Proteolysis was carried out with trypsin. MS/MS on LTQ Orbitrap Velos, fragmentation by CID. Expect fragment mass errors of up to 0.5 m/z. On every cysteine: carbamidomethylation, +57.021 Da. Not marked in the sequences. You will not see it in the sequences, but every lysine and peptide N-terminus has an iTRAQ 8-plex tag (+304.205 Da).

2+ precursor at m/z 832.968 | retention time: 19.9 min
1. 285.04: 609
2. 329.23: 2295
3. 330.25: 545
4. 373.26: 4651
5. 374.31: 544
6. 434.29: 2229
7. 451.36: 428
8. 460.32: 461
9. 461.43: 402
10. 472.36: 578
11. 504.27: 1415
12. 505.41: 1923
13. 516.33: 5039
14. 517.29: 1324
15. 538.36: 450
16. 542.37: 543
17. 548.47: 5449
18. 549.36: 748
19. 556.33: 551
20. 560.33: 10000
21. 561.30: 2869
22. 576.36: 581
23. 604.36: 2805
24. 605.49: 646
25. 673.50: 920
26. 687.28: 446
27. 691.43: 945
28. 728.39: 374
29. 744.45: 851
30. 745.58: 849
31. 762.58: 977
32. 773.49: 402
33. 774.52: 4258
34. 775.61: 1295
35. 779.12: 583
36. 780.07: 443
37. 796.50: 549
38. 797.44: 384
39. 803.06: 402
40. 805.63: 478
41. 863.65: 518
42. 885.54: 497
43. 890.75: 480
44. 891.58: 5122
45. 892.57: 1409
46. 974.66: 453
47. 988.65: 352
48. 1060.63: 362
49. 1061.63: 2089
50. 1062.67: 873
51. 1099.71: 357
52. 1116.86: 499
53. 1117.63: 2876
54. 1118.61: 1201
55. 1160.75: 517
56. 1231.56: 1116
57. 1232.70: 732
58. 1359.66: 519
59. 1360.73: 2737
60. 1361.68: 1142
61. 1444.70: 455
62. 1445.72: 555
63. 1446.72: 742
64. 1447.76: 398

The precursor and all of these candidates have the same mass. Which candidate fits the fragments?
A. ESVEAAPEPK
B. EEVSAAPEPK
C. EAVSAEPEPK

C: EAVSAEPEPK. b and y ions with a match: 8 for A, 8 for B and 15 for C.

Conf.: near certain, 99%
Peak assignments:
548.47 → y2
891.58 → b6
774.52 → y4
1117.63 → b8
604.36 → b3
434.29 → b1
1061.63 → y7
505.41 → b2
892.57 → b6 isotope
775.61 → y4 isotope
1118.61 → b8 isotope
1231.56 → y9
762.58 → b5
691.43 → b4
673.50 → b4-H2O
1062.67 → y7 isotope
744.45 → b5-H2O
549.36 → y2 isotope
1232.70 → y9 isotope
605.49 → b3 isotope
576.36 → a3
1160.75 → y8
885.54 → y5-H2O
974.66 → y6
451.36 → y1
1099.71 → b8-H2O
988.65 → b7